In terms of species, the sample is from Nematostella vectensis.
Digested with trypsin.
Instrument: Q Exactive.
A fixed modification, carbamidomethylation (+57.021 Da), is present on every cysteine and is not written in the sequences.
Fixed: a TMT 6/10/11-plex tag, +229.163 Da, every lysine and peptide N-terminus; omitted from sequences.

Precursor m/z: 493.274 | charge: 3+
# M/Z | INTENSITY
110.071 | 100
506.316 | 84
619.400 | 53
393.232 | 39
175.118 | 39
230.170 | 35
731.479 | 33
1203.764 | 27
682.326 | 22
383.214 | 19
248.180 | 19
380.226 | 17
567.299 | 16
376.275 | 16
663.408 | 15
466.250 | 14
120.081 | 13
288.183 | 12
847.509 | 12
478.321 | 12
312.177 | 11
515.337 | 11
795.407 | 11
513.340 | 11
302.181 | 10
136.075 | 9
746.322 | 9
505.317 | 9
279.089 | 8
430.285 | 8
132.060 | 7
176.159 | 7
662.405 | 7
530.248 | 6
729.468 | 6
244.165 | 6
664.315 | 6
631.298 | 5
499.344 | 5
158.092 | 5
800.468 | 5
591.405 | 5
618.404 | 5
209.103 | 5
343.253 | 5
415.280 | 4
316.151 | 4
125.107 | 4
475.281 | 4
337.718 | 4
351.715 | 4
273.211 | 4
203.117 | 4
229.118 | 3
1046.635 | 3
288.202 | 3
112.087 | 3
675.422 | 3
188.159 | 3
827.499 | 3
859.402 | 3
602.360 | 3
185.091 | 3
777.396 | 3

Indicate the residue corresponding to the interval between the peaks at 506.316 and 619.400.
Subtraction gives 113.084, which matches the residue mass of leucine or isoleucine (L/I) (113.084).

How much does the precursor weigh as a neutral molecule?
The m/z less the proton mass (1.00728), all multiplied by 3, is 1476.800 Da.

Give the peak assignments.
m/z 110.071: imm. H
m/z 112.087: imm. R-NH3
m/z 136.075: imm. Y
m/z 158.092: y1-NH3
m/z 175.118: y1
m/z 209.103: AH internal
m/z 229.118: LD internal
m/z 230.170: whole tag
m/z 312.177: y2
m/z 316.151: y5^2
m/z 383.214: y3
m/z 393.232: b1
m/z 466.250: y4-CH4SO
m/z 478.321: a2
m/z 506.316: b2
m/z 530.248: y4
m/z 567.299: y5-CH4SO
m/z 591.405: a3
m/z 619.400: b3
m/z 631.298: y5
m/z 682.326: y6-CH4SO
m/z 746.322: y6
m/z 795.407: y7-CH4SO
m/z 847.509: b5
m/z 859.402: y7

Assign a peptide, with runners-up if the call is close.
YLILDTM(+15.99)AHR
Certainty: 0.99

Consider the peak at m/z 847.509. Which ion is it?
m/z 847.509 is labelled b5, which refers to the first 5 residues (YLILD), charge 1+.